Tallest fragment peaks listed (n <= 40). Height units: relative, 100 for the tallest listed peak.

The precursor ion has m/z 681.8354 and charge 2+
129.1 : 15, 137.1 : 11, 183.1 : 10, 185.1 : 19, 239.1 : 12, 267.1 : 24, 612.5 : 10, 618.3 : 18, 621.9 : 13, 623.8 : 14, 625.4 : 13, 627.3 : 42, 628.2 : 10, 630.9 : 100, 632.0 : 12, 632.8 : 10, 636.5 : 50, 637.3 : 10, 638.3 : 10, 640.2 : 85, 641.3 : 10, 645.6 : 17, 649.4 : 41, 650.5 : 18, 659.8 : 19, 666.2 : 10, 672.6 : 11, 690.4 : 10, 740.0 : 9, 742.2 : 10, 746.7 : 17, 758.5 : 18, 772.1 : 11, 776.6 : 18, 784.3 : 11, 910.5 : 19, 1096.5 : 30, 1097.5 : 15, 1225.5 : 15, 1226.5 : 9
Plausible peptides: none found
Measured neutral mass: 1361.656 Da

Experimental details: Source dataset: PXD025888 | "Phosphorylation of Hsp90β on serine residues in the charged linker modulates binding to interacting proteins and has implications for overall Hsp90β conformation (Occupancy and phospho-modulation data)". The sample was prepared from Homo sapiens. Data were collected on Orbitrap Fusion. Low-resolution MS/MS; allow 0.5 m/z on fragment masses.